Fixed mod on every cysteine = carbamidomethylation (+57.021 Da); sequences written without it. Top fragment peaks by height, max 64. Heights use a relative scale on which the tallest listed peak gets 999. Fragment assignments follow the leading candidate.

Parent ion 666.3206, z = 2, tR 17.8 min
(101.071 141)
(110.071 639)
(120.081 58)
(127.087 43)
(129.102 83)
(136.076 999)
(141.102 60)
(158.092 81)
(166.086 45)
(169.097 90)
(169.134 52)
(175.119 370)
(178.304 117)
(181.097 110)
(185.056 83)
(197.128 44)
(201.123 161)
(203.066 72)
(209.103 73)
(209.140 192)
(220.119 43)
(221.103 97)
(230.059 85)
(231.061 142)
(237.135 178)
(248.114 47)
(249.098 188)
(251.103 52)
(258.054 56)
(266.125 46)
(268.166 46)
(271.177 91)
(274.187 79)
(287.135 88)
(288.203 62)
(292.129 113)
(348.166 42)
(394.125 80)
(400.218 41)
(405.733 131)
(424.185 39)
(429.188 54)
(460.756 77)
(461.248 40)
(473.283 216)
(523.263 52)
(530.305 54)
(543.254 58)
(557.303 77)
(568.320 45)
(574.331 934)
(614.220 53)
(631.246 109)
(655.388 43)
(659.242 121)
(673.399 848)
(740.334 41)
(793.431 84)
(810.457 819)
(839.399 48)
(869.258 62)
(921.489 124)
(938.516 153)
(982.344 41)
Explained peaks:
- 101.071: immonium Q
- 110.071: immonium H
- 136.076: immonium Y
- 158.092: y1-NH3
- 175.119: y1
- 201.123: int. VT
- 203.066: a2
- 209.140: int. HV-CO
- 231.061: b2
- 237.135: int. HV
- 266.125: int. QH
- 271.177: y2-NH3
- 287.135: int. TGQ
- 288.203: y2
- 292.129: int. YQ
- 394.125: b3
- 400.218: int. TGQL
- 405.733: y7++
- 429.188: int. YQH
- 460.756: y8-H2O++
- 461.248: y8-NH3++
- 473.283: y4
- 557.303: y5-NH3
- 574.331: y5
- 631.246: a5
- 655.388: y6-H2O
- 659.242: b5
- 673.399: y6
- 793.431: y7-NH3
- 810.457: y7
- 921.489: y8-NH3
- 938.516: y8
Peptide matches:
1. DDYQHVTGQLR (prob. 99%)
Mods: none | Molecular formula: C56H86N18O20 | Monoisotopic mass: 1330.6266 Da | Precursor mass error: +0.1 ppm | Matched intensity: 78% | Bond coverage: 8 of 10 | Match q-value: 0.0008 | Observed mass: 1330.627 Da

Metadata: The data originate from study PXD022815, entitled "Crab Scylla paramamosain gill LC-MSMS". Material from Scylla paramamosain was analysed. The protease here was trypsin. MS instrument: Orbitrap Fusion Lumos | fragmentation: HCD.